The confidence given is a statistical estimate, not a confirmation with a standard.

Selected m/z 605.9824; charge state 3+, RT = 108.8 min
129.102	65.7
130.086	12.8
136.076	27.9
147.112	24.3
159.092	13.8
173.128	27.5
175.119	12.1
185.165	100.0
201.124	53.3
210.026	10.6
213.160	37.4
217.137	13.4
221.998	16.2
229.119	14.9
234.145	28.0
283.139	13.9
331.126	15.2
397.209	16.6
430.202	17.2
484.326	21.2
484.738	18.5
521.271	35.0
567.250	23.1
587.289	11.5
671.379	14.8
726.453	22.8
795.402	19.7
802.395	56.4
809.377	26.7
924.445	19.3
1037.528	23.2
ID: IVSAGDVHLEPMAVYSK
Confidence: 0.90
Modifications: none | Elemental formula: C81H130N20O25S | Precursor mass error: +0.9 ppm | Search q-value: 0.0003 | Observed mass: 1814.925 Da
Fragment annotation:
y_1-H2O: 129.102
y_1-NH3: 130.086
Imm-Y: 136.076
y_1: 147.112
a_2: 185.165
b_2: 213.160
y_2: 234.145
internal-SAGD: 331.126
y_3: 397.209
y_7: 795.402
y_15^2+: 802.395
y_8: 924.445
y_9: 1037.528

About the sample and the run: The sample was prepared from Staphylococcus aureus. Sample conditions: material: cytoplasmic proteins; method: label-free nanoLC-MS/MS. The protease here was trypsin.